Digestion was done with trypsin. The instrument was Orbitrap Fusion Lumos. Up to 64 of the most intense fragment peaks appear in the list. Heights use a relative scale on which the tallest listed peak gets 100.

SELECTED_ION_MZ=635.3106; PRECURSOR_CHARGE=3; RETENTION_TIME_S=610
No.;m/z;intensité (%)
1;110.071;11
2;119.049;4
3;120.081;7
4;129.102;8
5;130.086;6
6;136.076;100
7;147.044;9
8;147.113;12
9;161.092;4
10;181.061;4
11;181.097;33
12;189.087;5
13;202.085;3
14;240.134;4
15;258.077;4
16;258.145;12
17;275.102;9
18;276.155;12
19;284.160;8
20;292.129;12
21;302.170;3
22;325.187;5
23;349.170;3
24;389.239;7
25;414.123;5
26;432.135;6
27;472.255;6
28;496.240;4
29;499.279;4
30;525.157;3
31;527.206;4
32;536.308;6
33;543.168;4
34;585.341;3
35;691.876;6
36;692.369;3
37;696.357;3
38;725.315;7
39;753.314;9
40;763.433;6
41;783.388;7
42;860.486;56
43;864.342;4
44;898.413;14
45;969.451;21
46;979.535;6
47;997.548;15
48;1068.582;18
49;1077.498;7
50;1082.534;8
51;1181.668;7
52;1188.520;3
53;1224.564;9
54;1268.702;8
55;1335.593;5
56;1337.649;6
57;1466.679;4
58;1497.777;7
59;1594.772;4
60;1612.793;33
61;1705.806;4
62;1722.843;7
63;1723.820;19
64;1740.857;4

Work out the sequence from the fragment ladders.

The precursor's neutral mass is 1902.910 Da, given m/z 635.3106 and charge 3+.

Take water plus a proton (19.018) as the start and read the y series from the C-terminus:
y1 147.113: +128.095 = K
y2 276.155: +129.042 = E
y3 389.239: +113.084 = L/I
y4 536.308: +147.069 = F
y6 763.433: +227.125 = a gap, perhaps A + R, or L/I + N, or Q + V
y7 860.486: +97.053 = P
y8 997.548: +137.062 = H
y9 1068.582: +71.034 = A
y10 1181.668: +113.086 = L/I
y11 1268.702: +87.034 = S
y13 1497.777: +229.075 = a gap, perhaps D + N
y14 1612.793: +115.016 = D
y15 1740.857: +128.064 = Q
The gap from the last y ion to the whole peptide (MH+) is 163.06, which corresponds to Y

What the steps support is YQD[229.075]SLAHP[227.125]FLEK; they leave the rest open. Read L as L or I.

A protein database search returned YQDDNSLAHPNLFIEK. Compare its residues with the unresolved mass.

- DN: calculated 229.070, observed 229.075
- NL: calculated 227.127, observed 227.125
Its calculated mass is 1902.911 Da, and the precursor gives 1902.910.

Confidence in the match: 99%
Marked peaks: imm H = 110.071, imm F = 120.081, y1-H2O = 129.102, y1-NH3 = 130.086, imm Y = 136.076, y1 = 147.113, y2-H2O = 258.145, b2-NH3 = 275.102, y2 = 276.155, b2 = 292.129, internal PNL = 325.187, y3 = 389.239, internal DDNS = 432.135, internal PNLF = 472.255, y8 2+ = 499.279, y4 = 536.308, internal PNLFI = 585.341, y12 2+ = 691.876, y6 = 763.433, y7 = 860.486, y8-H2O = 979.535, y8 = 997.548, y9 = 1068.582, y10 = 1181.668, y11 = 1268.702, y13 = 1497.777, y14-H2O = 1594.772, y14 = 1612.793, y15-H2O = 1722.843, y15-NH3 = 1723.820, y15 = 1740.857